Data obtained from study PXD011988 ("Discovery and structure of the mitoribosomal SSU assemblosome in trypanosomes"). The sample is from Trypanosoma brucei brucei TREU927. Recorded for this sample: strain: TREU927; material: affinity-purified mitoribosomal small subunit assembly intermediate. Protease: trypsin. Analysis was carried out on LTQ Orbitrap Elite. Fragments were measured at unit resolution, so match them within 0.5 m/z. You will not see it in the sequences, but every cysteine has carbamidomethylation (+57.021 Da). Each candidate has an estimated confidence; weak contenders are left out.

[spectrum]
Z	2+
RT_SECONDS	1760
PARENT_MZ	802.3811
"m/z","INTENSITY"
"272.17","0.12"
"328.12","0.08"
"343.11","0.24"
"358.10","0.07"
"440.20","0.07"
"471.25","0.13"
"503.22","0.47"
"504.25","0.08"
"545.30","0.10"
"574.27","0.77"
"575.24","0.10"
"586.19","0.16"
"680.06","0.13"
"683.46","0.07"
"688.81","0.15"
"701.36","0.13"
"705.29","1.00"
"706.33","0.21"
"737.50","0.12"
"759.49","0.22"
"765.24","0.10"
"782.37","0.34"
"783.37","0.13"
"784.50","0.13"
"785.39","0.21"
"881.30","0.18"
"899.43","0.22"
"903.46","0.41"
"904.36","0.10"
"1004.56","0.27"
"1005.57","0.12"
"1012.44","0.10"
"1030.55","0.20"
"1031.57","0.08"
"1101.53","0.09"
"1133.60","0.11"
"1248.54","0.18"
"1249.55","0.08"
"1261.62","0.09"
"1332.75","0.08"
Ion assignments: y2 = 272.17; a4 = 328.12; y3 = 343.11; b5 = 471.25; y4 = 503.22; y4 iso1 = 504.25; y5 = 574.27; y5 iso1 = 575.24; y12-H2O(2+) = 680.06; b7-H2O = 683.46; y12(2+) = 688.81; b7 = 701.36; y6 = 705.29; y6 iso1 = 706.33; b8-H2O = 782.37; b9 = 899.43; y8 = 903.46; y8 iso1 = 904.36; y9 = 1004.56; y9 iso1 = 1005.57; b10-H2O = 1012.44; b10 = 1030.55; b10 iso1 = 1031.57; b11 = 1101.53; y10 = 1133.60; y11 = 1248.54; y11 iso1 = 1249.55; b12 = 1261.62
Peptide call: AGVQDETVVMACAPR (prob. 99%)
Formula: C65H110N20O23S2 | Calculated monoisotopic mass: 1602.7494 Da | Precursor error: -1.1 ppm | Explained intensity: 79% | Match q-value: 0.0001 | Protein match: Uncharacterized protein (Tb09.160.3220, Q38F80) | Residues: 1139-1153 | Observed mass: 1602.748 Da | Order not fixed by the main ion series: A1-V3, P14-R15